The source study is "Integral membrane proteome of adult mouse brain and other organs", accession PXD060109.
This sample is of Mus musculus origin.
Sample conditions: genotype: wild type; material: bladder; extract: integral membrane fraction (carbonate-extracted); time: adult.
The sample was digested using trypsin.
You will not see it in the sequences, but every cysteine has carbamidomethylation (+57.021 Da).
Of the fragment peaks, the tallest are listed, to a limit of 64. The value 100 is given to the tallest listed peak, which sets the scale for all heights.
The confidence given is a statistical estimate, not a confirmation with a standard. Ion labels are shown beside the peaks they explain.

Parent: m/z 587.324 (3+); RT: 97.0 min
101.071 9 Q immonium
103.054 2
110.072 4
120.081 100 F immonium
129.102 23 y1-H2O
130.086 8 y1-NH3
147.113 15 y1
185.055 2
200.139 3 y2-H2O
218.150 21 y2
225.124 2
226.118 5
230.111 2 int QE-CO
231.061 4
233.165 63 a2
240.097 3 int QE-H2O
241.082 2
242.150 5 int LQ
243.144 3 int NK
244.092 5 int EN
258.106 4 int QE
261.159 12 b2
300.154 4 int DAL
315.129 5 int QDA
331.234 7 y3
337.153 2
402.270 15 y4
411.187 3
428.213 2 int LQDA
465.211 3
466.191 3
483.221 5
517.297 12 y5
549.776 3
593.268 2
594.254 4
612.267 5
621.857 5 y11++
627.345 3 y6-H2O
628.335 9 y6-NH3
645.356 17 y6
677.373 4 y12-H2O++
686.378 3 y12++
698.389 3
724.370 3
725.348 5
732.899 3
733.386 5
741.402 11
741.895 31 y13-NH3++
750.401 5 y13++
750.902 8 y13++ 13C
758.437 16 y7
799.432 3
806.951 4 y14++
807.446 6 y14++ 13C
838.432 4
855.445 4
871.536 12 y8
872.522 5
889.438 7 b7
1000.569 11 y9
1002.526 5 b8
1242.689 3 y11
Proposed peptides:
* FLQENKELLQDALAK: 99%
Monoisotopic mass: 1758.9516 Da
Source protein: Aldehyde dehydrogenase family 3 member B2 (Aldh3b2, E9Q3E1)
Residues whose order the peaks leave open: N5-K6